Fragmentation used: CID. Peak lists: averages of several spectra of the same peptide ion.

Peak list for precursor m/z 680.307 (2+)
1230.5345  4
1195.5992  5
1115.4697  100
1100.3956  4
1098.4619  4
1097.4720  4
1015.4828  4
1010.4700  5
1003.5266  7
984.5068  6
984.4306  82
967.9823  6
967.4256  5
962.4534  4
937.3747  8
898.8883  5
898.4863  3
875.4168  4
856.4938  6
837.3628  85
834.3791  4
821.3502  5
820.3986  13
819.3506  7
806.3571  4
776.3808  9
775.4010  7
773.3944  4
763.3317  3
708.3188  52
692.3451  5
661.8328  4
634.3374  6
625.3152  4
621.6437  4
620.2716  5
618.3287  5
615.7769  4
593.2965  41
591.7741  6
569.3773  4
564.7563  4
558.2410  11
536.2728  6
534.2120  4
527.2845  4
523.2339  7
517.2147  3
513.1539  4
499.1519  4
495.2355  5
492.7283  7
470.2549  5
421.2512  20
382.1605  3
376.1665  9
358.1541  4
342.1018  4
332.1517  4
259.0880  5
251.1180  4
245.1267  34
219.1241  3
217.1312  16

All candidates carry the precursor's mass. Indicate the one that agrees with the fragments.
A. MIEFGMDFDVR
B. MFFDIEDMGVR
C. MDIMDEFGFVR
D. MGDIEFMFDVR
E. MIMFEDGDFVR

Answer: E
In terms of matched b and y ions, the counts are 4 for A, 0 for B, 1 for C, 1 for D and 11 for E.

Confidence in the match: very strong, 99%
Interpreted peaks: 1115.47 [y9], 837.36 [y7], 984.43 [y8], 708.32 [y6], 593.30 [y5], 245.13 [b2], 421.25 [y3], 217.13 [a2], 558.24 [y9++], 376.17 [b3], 523.23 [b4], 819.35 [y7-H2O], 536.27 [y4], 495.24 [a4], 1098.46 [y9-H2O isotope], 1097.47 [y9-H2O], 358.15 [b3-H2O]